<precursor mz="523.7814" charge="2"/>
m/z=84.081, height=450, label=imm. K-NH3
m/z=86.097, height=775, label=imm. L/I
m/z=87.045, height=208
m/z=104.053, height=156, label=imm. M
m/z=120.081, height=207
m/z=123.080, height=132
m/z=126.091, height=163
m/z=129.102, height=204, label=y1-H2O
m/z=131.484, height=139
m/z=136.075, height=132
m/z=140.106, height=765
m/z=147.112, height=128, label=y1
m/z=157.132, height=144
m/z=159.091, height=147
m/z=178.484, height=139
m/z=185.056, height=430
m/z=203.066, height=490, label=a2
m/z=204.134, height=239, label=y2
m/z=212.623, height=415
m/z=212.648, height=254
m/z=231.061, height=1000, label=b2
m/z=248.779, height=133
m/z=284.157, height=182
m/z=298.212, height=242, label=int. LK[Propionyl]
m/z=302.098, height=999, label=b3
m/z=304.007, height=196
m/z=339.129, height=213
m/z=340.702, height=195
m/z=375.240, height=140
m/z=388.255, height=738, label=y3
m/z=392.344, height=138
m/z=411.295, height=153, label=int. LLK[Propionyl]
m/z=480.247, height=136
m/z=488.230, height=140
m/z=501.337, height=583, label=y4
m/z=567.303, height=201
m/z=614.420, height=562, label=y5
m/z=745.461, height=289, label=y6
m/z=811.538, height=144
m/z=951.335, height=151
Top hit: DDAMLLK[Propionyl]GK (90%)
Mods: propionylation on K7 | Intensity explained: 57% | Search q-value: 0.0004 | Species: Mus musculus | Measured neutral mass: 1045.548 Da | Stretches of unproven order: none

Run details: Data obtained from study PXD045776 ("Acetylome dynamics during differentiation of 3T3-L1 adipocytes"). The material is from Mus musculus. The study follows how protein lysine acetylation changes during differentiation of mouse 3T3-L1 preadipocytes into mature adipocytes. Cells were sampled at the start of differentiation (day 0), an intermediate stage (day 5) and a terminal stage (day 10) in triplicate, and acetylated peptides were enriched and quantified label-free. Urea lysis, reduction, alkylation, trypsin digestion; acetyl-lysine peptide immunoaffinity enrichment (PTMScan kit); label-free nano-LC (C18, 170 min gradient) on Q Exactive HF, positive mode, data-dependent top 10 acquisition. Conditions of this sample: strain: 3T3-L1; material: differentiating adipocyte cells; extract: acetyl-lysine peptide immunoaffinity enrichment. Digestion: trypsin. The instrument in this experiment was Q Exactive HF.